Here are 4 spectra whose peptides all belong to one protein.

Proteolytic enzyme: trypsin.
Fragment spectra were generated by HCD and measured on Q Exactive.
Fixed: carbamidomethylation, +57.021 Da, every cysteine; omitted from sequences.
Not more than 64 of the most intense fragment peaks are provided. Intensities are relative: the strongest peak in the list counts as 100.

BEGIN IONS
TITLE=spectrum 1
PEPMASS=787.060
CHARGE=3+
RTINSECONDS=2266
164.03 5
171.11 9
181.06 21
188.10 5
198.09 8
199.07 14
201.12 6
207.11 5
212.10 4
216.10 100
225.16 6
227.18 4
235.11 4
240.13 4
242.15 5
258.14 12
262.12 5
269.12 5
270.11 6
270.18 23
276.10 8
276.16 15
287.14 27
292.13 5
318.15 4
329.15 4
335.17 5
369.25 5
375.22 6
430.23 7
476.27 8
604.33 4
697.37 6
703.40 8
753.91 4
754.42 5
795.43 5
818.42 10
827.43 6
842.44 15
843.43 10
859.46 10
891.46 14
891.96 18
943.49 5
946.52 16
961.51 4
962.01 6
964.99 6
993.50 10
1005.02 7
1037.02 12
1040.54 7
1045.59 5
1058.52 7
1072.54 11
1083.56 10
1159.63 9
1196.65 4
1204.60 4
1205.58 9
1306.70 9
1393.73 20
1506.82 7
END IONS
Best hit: SQASGFGAM[Oxidation]ISFNVKDVQTVEK (0.99)
Labelled peaks:
a2 188.10
b2-H2O 198.09
b2-NH3 199.07
int(IS) 201.12
int(SF-CO) 207.11
b2 216.10
int(SF) 235.11
y2-H2O 258.14
int(FN) 262.12
b3-H2O 269.12
b3-NH3 270.11
int(GAM[Oxidation]) 276.10
y2 276.16
b3 287.14
int(SGF) 292.13
y3 375.22
y4 476.27
y5 604.33
y12²⁺ 697.37
y6 703.40
y13²⁺ 753.91
y13²⁺ M+1 754.42
y14-CH4SO²⁺ 795.43
y7 818.42
y14²⁺ 827.43
y16-CH4SO²⁺ 859.46
y16²⁺ 891.46
y16²⁺ M+1 891.96
y8 946.52
y18-CH4SO²⁺ 961.51
y18-CH4SO²⁺ M+1 962.01
y17²⁺ 964.99
y18²⁺ 993.50
y19-CH4SO²⁺ 1005.02
y19²⁺ 1037.02
y20-CH4SO²⁺ 1040.54
y9 1045.59
y20²⁺ 1072.54
y10 1159.63
y11 1306.70
y12 1393.73
y13 1506.82

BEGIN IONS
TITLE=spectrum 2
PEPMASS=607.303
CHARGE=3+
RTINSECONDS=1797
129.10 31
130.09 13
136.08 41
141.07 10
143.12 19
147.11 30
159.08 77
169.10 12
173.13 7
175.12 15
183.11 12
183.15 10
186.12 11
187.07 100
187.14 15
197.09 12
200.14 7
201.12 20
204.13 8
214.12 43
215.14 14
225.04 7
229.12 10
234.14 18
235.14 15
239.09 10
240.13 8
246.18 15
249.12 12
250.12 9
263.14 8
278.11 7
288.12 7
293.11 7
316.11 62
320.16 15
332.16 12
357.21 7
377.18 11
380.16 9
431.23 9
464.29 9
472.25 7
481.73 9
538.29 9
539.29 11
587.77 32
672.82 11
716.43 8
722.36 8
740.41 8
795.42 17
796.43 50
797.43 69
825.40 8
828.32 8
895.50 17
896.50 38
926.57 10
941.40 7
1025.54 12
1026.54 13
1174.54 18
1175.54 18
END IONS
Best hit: VNYVGLPDHEGYEISK (0.99)
Labelled peaks:
y1-H2O 129.10
y1-NH3 130.09
immonium Y 136.08
y1 147.11
a2 186.12
b2-NH3 197.09
b2 214.12
y2 234.14
int(YVG) 320.16
b3 377.18
y8²⁺ 481.73
y10²⁺ 587.77
y13²⁺ 722.36
y7 825.40
y10 1174.54
y10 M+1 1175.54

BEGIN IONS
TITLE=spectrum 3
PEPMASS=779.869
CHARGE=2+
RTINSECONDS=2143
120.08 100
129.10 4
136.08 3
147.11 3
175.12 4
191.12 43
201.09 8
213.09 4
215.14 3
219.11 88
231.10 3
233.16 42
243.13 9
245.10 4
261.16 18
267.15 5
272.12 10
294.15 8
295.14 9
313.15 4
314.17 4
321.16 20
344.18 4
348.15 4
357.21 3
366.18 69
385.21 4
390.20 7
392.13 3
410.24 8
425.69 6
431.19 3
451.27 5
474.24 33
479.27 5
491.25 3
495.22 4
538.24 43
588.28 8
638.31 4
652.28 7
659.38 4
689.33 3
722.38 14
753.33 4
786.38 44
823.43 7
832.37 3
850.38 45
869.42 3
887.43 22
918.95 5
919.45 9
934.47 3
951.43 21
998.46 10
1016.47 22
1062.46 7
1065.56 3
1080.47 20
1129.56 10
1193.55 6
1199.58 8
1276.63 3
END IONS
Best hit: AFFIETPTNPM[Oxidation]M[Oxidation]K (0.99)
Labelled peaks:
immonium F 120.08
y1-H2O 129.10
y1 147.11
a2 191.12
int(ET-H2O) 213.09
int(IE-CO) 215.14
b2 219.11
int(ET) 231.10
int(FI-CO) 233.16
int(IE) 243.13
int(PM[Oxidation]) 245.10
int(FI) 261.16
int(FF-CO) 267.15
y2 294.15
int(FF) 295.14
int(PTN) 313.15
int(IET) 344.18
b3 366.18
int(FIE) 390.20
int(PM[Oxidation]M[Oxidation]) 392.13
y7²⁺ 425.69
a4 451.27
y4-CH4SO 474.24
b4 479.27
int(FIET) 491.25
y4 538.24
y10-H2O²⁺ 588.28
y5 652.28
y6-CH4SO 689.33
y6 753.33
y7-CH4SO 786.38
y7-H2O 832.37
y7 850.38
y8-CH4SO 887.43
y8 951.43
y9-CH4SO 1016.47
y9-H2O 1062.46
y9 1080.47
y10-CH4SO 1129.56
y10 1193.55
y11-CH4SO 1276.63

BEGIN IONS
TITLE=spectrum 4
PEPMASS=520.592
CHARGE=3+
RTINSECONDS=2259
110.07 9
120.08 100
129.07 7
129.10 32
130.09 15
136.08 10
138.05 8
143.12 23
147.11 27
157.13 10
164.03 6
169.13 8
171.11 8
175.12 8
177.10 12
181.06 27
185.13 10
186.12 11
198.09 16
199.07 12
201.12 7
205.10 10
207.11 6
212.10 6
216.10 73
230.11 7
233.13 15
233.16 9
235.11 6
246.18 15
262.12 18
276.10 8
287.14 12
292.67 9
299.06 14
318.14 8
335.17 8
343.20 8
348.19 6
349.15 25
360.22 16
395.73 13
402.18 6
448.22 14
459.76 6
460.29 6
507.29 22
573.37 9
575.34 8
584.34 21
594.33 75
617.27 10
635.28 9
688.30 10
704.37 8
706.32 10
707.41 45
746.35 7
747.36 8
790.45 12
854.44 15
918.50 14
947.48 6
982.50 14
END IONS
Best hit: SQASGFGAM[Oxidation]ISFNVK (0.99)
Labelled peaks:
immonium F 120.08
int(GA) 129.07
y1-H2O 129.10
y1-NH3 130.09
y1 147.11
int(GF-CO) 177.10
b2-H2O 198.09
b2-NH3 199.07
int(IS) 201.12
int(GF) 205.10
int(SF-CO) 207.11
b2 216.10
int(SF) 235.11
y2 246.18
int(FN) 262.12
int(GAM[Oxidation]) 276.10
b3 287.14
y3-NH3 343.20
int(SFN) 349.15
y3 360.22
int(SFNV) 448.22
y4 507.29
y5 594.33
b7-H2O 617.27
b7 635.28
b8-H2O 688.30
b8 706.32
y6 707.41
y7-CH4SO 790.45
y7 854.44
y9-CH4SO 918.50
y9 982.50

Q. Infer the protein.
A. Cys/Met metabolism pyridoxal-phosphate-dependent protein (Cthe_2799, A3DJ69, Acetivibrio thermocellus).

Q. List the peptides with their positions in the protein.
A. AFFIETPTNPMMK (146-158), VNYVGLPDHEGYEISK (281-296), SQASGFGAMISFNVK (297-311), SQASGFGAMISFNVKDVQTVEK (297-318).

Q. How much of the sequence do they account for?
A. Covered: 51 of 386 residues = 13%.